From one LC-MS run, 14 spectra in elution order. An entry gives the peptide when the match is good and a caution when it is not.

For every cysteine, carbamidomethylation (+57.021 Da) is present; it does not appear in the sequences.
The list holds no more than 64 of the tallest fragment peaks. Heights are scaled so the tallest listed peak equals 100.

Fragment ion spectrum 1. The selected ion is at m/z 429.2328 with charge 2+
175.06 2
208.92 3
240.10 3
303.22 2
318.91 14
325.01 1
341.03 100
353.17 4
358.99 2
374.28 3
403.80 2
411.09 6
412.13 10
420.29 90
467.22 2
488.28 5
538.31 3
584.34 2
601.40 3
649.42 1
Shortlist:
* QQLNAQR, 98%
Elemental formula: C34H60N14O12
Calculated mass: 856.4515 Da
Residues whose order the peaks leave open: none
What each peak is: y1 175.06 | b2-NH3 240.10 | y2 303.22 | b3-NH3 353.17 | y3 374.28 | parent-H2O 2+ 420.29 | b4-NH3 467.22 | y4 488.28 | b5-NH3 538.31 | y5-NH3 584.34 | y5 601.40

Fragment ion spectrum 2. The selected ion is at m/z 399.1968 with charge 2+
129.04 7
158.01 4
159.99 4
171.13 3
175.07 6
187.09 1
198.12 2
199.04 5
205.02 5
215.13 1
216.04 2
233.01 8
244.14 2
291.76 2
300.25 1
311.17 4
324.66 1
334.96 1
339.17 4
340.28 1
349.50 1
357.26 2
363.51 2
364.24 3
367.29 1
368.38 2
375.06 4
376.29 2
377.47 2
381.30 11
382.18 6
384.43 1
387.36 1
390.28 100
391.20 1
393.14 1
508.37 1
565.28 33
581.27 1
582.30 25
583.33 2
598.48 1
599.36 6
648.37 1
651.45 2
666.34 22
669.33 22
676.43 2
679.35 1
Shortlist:
* MTGTYPK, 90%
Elemental formula: C35H56N8O11S
Calculated mass: 796.3789 Da
Residues whose order the peaks leave open: G3-K7
What each peak is: y1-H2O 129.04 | a2 205.02 | b2 233.01 | parent-H2O 2+ 390.28 | y5 565.28 | y6 666.34

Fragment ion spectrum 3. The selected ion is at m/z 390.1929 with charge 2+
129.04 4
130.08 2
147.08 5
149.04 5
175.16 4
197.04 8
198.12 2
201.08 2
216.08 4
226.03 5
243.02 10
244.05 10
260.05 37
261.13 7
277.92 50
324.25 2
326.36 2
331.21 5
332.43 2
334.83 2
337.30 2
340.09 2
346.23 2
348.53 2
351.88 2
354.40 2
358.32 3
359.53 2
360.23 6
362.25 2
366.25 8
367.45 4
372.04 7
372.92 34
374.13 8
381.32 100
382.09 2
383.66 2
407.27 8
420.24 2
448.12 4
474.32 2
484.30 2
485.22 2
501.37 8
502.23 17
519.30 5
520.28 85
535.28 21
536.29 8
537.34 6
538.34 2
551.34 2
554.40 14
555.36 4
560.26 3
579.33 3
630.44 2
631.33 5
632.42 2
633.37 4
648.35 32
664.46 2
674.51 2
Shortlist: no peptide assigned

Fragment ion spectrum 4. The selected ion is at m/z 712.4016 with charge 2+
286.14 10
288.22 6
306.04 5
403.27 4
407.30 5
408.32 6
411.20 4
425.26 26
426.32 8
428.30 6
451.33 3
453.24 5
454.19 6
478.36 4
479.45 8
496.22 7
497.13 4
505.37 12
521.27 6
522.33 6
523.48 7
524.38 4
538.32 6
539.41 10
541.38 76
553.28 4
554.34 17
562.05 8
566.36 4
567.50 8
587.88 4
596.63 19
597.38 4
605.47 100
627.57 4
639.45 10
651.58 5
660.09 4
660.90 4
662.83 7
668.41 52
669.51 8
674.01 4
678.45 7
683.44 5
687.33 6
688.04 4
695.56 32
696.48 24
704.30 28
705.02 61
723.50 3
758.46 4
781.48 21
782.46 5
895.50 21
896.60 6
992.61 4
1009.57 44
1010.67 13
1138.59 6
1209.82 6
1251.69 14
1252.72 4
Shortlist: no peptide assigned

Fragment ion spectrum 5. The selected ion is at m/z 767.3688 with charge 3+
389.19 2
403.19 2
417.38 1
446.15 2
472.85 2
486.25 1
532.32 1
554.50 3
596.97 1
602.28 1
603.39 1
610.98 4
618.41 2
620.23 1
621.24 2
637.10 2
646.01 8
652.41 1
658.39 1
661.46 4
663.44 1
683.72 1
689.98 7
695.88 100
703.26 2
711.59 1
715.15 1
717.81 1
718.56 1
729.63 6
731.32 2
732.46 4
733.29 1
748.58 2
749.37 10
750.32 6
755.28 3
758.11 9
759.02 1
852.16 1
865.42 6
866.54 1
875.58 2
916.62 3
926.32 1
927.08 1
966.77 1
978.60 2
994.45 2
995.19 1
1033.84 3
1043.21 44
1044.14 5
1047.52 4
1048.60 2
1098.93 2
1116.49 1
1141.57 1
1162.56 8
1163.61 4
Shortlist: unidentified

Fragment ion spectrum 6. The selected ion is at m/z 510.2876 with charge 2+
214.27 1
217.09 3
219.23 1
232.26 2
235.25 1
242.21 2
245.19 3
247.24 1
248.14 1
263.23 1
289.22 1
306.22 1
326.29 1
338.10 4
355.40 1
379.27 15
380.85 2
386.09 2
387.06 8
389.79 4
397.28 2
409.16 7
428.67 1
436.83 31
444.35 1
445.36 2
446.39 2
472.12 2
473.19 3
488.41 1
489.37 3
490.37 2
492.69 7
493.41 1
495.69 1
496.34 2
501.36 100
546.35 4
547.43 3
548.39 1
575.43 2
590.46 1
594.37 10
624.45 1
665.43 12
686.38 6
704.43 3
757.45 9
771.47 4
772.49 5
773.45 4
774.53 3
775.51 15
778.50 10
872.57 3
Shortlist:
* QIIASQFGR, 75%
* something unlisted, 25%
What each peak is: b3-NH3 338.10 | y3 379.27 | y7 2+ 389.79 | y8 2+ 446.39 | y4-H2O 489.37 | b5-NH3 496.34 | parent-H2O 2+ 501.36 | y5 594.37 | y6 665.43 | b7-NH3 771.47 | y7 778.50

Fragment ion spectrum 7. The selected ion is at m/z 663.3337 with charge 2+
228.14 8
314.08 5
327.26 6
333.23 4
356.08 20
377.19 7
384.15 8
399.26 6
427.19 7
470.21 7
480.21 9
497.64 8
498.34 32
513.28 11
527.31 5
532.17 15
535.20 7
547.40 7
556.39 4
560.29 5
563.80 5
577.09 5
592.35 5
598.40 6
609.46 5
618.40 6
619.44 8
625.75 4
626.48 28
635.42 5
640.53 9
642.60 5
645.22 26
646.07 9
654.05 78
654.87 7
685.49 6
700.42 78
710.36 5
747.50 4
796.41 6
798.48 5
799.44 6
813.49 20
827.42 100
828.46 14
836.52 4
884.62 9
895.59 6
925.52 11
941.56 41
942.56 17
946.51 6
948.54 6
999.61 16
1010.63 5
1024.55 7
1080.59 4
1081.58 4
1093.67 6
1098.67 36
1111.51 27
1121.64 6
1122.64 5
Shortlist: unknown

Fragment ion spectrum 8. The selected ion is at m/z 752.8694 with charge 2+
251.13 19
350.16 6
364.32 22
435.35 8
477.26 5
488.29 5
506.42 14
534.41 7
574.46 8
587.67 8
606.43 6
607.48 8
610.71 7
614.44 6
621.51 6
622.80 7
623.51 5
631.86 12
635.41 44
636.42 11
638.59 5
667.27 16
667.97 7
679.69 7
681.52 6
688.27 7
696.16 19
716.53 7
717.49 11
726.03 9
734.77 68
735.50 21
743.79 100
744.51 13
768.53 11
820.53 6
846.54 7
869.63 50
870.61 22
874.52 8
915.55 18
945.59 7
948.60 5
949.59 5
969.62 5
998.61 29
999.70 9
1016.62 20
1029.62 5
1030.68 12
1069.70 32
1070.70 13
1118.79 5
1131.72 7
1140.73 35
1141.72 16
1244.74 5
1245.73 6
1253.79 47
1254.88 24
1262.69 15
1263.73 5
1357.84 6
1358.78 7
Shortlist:
* ELDMTFSFHHLK, 98%
Elemental formula: C69H101N17O19S
Calculated mass: 1503.7180 Da
Residues whose order the peaks leave open: E1-L2, H9-K12
What each peak is: y4 534.41 | y9 2+ 574.46 | y10 2+ 631.86 | y5 681.52 | parent-H2O 2+ 743.79 | y6 768.53 | y7 915.55 | y8-H2O 998.61 | y8-H2O isotope 999.70 | y8 1016.62 | y10-H2O 1244.74 | y10 1262.69 | y10 isotope 1263.73 | y11-H2O 1357.84

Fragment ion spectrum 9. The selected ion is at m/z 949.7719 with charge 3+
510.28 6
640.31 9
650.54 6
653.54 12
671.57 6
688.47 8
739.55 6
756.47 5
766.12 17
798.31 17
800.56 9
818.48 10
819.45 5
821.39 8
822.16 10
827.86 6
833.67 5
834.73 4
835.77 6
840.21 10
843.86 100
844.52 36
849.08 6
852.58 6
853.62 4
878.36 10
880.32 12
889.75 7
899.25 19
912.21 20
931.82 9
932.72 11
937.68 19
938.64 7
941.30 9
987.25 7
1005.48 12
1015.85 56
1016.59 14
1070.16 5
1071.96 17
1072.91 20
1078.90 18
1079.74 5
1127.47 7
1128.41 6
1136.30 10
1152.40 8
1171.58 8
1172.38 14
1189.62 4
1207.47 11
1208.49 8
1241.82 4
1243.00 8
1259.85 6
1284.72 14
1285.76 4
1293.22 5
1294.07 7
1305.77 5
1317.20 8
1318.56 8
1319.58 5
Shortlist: no reliable match

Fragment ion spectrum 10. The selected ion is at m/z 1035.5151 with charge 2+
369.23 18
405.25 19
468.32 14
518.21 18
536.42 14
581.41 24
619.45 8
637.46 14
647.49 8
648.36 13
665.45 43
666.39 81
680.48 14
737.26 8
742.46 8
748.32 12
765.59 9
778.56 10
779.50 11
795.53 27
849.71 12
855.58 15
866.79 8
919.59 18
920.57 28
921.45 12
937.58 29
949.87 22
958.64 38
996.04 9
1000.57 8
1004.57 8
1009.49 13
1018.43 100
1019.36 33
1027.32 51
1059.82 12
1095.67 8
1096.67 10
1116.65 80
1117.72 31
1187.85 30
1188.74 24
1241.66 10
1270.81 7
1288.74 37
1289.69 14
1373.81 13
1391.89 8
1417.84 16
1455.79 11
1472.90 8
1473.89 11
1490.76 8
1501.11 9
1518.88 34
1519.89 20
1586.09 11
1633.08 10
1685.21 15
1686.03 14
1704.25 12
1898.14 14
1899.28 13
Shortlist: no peptide assigned

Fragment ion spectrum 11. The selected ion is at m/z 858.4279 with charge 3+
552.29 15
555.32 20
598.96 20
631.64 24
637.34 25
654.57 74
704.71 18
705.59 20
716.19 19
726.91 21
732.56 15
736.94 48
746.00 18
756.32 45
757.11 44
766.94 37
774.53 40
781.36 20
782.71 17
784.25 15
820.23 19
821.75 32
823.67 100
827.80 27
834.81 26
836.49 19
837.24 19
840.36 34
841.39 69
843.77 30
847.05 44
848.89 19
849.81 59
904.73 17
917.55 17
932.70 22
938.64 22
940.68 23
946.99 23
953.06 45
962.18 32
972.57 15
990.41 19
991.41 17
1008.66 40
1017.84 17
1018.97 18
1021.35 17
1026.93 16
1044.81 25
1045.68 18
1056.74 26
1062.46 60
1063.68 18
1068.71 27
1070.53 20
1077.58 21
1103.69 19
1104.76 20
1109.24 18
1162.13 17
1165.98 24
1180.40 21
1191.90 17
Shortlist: no peptide assigned

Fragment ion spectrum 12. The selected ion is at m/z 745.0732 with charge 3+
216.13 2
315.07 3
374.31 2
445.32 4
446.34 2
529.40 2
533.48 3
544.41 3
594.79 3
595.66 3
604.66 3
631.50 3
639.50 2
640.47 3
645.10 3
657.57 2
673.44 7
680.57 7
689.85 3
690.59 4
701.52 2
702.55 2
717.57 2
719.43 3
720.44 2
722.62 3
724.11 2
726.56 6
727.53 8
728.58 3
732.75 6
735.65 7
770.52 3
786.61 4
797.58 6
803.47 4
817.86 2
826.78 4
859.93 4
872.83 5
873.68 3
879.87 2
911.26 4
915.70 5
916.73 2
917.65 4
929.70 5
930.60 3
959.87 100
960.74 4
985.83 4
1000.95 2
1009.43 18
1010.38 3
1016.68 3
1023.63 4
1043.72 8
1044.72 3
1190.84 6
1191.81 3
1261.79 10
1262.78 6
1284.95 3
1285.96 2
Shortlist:
* TNVPNIYAIGDIIEGPPLAHK via the M+1 peak, 85%
* something unlisted, 15%
Elemental formula: C102H162N26O30
Calculated mass: 2231.1950 Da
Residues whose order the peaks leave open: T1-N2, P4-I6, Y7-A8, I9-E14, G15-K21
What each peak is: b2 216.13 | b3 315.07 | y13 2+ 680.57 | y7 719.43 | y15 2+ 797.58 | y18 2+ 959.87 | y19 2+ 1009.43

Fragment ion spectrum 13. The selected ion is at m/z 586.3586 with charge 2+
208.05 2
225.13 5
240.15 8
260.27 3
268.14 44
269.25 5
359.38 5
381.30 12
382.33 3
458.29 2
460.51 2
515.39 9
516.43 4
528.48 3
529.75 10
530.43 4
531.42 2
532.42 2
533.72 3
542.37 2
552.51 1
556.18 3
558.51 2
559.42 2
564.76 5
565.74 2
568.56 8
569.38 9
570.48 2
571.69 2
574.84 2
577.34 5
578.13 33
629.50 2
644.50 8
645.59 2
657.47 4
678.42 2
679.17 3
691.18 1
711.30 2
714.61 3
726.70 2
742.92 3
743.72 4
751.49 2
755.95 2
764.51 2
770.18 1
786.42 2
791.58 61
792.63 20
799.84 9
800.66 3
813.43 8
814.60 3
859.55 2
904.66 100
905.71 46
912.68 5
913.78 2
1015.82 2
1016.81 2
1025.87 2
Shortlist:
* NLMRQRLLK, 60%
* something unlisted, 40%
What each peak is: y2 260.27 | b3 359.38 | b4 515.39 | b4 isotope 516.43 | y8 2+ or y4 529.75 | y5 657.47 | b6 799.84 | b6 isotope 800.66 | b7 912.68 | b7 isotope 913.78 | b8 1025.87

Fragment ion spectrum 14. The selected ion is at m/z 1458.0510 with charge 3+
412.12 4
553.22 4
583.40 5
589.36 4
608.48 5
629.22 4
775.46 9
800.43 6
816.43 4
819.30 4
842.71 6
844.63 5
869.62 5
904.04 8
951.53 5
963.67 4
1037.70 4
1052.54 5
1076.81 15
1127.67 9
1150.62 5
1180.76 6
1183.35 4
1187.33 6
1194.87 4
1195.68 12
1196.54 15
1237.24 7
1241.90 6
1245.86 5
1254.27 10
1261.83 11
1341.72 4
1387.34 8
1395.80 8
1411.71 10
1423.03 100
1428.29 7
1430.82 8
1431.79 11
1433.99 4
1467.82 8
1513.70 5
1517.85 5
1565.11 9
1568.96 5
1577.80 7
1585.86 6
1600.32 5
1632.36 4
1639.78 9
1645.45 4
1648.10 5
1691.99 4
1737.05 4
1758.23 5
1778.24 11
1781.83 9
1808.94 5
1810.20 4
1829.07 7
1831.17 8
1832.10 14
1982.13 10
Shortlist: no peptide assigned

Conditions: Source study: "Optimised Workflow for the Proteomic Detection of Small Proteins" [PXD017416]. Biological source: Bacillus subtilis subsp. subtilis str. 168. Recorded for this sample: strain: 168 trp+; material: cells; extract: trypsin digest; method: LTQ Orbitrap Elite, CID. Digestion of the proteins employed trypsin. Fragmentation was done with CID. The fragment scans are low resolution (about ±0.5 m/z).